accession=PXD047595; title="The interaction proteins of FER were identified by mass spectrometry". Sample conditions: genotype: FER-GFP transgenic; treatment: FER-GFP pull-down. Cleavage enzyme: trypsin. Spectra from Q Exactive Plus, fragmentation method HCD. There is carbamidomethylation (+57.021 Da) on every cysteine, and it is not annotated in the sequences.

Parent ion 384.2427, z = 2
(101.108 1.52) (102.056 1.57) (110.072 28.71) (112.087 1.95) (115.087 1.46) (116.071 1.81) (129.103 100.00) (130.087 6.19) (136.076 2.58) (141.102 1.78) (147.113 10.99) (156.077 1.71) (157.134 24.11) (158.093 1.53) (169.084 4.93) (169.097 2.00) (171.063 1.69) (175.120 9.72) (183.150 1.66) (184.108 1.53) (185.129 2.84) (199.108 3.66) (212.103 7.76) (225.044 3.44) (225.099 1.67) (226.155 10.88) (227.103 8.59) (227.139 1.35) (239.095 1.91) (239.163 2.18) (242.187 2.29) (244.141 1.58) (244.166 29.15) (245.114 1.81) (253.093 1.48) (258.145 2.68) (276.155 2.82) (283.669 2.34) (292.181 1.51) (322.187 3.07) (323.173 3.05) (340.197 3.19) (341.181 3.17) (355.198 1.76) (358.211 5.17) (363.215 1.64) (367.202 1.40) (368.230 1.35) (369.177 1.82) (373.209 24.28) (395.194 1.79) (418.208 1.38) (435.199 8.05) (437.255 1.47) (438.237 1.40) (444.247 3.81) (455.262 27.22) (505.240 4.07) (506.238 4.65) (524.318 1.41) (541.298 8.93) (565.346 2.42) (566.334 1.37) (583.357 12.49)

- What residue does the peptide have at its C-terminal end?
  Lysine [K].

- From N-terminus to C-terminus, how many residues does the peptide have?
  Peptide length = 7 residues.

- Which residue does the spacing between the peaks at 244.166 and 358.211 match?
  The spacing comes out at 114.045. That corresponds to asparagine (N), residue mass 114.043.

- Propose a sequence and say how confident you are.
  ALKPNPK, probability 0.99

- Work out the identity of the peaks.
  {"y1-H2O": 129.103, "y2": 244.166, "y4": 455.262, "a2": 157.134, "y5": 583.357, "y1": 147.113, "y2-H2O": 226.155, "y1-NH3": 130.087, "y3": 358.211, "y3-H2O": 340.197, "y3-NH3": 341.181, "b2": 185.129, "y5-NH3 2+": 283.669, "immonium K": 101.108, "y5 2+": 292.181, "y4-H2O": 437.255, "b5": 524.318, "y4-NH3": 438.237, "y5-NH3": 566.334, "y2-NH3": 227.139}

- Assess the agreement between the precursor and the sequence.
  Calculation gives m/z 384.2423, hence an error of +0.9 ppm.

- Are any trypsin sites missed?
  No, none.

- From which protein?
  Catalase-2 (CAT2, P25819), residues 157 to 163 (not unique: other genes encoding it, 9).